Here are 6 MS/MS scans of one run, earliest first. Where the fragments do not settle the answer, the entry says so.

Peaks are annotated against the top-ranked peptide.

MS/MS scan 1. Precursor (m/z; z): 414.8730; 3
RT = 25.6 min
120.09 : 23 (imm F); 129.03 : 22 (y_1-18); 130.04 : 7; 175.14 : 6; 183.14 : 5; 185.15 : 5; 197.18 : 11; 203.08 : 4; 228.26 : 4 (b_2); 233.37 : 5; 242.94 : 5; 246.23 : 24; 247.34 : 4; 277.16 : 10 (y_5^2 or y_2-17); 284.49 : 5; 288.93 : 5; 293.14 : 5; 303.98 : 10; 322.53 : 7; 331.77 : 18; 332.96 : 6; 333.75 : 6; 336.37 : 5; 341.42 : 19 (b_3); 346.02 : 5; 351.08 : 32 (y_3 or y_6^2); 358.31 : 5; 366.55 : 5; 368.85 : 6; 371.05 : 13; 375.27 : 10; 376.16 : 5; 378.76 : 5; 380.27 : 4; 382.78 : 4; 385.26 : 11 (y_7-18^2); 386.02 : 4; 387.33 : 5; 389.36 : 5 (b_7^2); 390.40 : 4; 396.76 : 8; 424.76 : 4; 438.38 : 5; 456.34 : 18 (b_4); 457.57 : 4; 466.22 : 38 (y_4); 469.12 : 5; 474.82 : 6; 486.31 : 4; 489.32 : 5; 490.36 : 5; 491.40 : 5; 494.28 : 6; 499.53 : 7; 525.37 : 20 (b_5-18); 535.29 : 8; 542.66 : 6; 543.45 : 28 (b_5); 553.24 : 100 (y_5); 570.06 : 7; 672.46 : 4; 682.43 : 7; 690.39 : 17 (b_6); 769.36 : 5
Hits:
1) KVLDSFSN[Deamidated]GM[Oxidation]K, 0.99
Share of listed intensity explained: 52% | Bonds covered: 6 of 10 | Neutral mass: 1241.597 Da

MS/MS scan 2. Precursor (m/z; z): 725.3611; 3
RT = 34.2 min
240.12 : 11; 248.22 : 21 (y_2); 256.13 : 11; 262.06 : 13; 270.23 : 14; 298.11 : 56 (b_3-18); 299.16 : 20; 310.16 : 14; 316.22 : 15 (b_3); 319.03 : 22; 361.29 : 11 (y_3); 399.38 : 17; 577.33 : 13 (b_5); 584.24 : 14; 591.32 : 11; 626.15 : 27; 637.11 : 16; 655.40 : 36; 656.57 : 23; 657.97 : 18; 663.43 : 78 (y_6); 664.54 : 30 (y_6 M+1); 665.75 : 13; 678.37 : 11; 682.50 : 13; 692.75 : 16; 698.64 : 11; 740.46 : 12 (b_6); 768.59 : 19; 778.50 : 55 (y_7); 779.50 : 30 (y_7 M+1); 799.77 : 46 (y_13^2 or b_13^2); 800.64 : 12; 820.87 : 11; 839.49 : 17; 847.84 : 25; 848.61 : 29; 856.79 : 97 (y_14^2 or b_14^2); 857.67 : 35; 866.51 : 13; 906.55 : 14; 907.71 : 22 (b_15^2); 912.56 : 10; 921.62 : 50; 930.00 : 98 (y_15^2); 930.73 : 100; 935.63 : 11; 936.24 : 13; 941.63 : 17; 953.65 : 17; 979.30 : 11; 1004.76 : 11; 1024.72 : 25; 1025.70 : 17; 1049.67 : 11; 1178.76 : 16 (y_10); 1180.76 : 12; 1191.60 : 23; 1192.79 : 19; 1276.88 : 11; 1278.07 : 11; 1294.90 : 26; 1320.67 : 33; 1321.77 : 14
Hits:
1) DSLFNYQKTNK[Carbamidomethyl]DSNTLTK, 0.35
2) DSLFNYQK[Carbamidomethyl]TNKDSNTLTK, 0.30
The site of the modification is ambiguous.
Neutral mass: 2173.061 Da

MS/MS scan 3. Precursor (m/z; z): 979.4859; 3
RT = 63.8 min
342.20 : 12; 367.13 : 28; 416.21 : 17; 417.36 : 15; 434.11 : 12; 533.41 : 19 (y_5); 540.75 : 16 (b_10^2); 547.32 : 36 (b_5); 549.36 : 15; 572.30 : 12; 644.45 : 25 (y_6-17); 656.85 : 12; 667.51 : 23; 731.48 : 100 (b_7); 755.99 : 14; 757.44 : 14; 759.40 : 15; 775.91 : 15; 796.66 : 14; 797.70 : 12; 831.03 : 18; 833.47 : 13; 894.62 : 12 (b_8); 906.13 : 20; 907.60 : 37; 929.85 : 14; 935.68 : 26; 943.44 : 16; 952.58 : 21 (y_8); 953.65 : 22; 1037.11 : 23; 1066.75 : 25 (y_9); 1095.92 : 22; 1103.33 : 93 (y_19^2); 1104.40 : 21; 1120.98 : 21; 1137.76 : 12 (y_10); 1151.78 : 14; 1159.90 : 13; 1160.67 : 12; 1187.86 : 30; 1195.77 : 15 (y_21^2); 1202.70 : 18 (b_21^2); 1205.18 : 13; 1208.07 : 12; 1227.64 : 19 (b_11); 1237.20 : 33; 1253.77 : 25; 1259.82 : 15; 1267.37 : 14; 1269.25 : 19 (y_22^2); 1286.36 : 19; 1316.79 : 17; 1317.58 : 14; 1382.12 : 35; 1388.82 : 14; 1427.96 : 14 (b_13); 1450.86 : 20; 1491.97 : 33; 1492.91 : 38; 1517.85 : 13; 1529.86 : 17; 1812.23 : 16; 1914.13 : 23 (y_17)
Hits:
1) GDKVM[Oxidation]AIYEGFTVQN[Deamidated]EANKYQLSVSK, 0.75
2) GDKVM[Oxidation]AIYEGFTVQ[Deamidated]NEANKYQLSVSK, 0.10
The site of the modification is ambiguous.
Neutral mass: 2935.436 Da

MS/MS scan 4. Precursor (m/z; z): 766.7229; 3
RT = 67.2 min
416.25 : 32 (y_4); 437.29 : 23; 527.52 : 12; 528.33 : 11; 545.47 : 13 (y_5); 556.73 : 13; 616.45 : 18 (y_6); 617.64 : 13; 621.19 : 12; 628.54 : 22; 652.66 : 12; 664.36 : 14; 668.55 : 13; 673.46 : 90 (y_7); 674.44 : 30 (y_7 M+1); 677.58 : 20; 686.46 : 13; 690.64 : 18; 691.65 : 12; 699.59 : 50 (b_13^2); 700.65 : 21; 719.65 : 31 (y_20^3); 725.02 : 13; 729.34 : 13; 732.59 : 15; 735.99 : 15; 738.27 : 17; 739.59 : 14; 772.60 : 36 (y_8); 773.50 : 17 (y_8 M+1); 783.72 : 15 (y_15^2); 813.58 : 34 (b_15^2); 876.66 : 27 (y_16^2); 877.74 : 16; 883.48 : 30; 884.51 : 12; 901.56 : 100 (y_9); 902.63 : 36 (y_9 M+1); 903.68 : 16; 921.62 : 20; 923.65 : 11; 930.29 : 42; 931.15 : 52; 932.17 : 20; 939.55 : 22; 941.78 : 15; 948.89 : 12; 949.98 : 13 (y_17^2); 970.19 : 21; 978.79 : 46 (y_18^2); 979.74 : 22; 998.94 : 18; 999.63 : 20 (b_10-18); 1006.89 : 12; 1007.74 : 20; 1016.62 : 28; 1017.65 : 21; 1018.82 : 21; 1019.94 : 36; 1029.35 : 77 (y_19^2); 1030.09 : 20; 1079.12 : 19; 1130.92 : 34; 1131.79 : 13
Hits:
1) AAVTGFWGKVKVDEVGAEALGR and a calcium ion in place of two protons (+37.947 Da), position not fixed by the fragments, 0.90
Neutral mass: 2297.147 Da

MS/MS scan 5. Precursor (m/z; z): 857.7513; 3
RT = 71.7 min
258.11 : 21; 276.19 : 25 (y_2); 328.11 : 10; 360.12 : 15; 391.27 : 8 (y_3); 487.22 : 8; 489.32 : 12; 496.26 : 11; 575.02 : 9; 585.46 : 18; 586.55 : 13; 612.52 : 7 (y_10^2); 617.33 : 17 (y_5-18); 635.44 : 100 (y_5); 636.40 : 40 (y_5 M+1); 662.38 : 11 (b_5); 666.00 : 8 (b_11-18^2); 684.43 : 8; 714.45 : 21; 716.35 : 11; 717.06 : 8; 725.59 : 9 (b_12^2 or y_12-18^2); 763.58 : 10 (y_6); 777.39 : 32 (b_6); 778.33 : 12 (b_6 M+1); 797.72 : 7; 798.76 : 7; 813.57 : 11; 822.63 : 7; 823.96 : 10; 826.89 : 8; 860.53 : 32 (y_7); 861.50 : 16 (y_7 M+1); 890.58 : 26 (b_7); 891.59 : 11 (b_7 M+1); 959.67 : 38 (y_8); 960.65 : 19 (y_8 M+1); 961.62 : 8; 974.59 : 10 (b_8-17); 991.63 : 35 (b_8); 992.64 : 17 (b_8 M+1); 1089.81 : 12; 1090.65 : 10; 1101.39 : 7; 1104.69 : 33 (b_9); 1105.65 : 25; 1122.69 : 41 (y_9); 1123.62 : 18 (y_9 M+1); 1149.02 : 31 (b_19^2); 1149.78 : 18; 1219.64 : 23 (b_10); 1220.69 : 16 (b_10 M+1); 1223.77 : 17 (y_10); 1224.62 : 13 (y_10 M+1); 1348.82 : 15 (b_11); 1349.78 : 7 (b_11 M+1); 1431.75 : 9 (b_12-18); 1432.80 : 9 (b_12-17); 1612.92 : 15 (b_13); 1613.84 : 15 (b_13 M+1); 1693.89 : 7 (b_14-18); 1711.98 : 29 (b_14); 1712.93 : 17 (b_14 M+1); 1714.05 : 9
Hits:
1) RPC[Propionamide]FSDLTLDETYVPKPFDEK, 0.70
Neutral mass: 2570.232 Da

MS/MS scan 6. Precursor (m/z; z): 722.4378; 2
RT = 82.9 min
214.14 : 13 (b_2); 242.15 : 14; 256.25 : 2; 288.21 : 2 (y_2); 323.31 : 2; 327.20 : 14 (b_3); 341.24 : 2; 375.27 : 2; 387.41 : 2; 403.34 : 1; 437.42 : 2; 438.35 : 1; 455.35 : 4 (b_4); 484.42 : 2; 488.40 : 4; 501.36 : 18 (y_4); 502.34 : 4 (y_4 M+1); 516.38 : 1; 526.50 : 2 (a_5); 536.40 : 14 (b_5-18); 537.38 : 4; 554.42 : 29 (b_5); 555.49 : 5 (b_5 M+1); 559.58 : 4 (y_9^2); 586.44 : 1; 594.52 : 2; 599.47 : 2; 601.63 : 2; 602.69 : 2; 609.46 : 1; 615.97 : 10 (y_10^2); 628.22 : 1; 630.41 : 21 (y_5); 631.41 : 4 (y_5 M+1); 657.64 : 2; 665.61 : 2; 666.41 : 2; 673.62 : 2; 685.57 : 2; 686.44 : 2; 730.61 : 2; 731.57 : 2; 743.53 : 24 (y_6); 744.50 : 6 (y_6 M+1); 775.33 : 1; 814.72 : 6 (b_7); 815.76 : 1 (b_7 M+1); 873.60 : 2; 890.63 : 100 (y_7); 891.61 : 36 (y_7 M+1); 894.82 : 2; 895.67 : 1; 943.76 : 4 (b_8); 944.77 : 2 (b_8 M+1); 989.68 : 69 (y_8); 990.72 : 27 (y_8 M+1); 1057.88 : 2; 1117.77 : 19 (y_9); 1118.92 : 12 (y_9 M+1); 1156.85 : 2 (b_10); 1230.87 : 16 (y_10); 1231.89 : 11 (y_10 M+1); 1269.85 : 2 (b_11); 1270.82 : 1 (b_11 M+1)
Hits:
1) [Carbamidomethyl]-GVLKVFLENVIR, 0.85
Share of listed intensity explained: 87% | Bonds covered: 9 of 11 | Protein: Histone H4 (JEQ12_000786, A0A836CVN3) | Neutral mass: 1442.861 Da

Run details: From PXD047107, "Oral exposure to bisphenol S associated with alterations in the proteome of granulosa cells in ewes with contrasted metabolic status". The sample was obtained from Ovis aries. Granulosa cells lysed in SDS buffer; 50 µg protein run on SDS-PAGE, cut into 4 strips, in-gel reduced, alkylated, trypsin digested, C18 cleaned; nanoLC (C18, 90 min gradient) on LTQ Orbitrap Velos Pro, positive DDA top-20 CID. Experimental condition: strain: Ile-de-France; material: granulosa cells from preovulatory follicles; fraction: gel band 4. Proteins were subjected to digestion with trypsin. Tandem mass spectra were obtained on LTQ Orbitrap Velos. The fragment scans are low resolution (about ±0.5 m/z).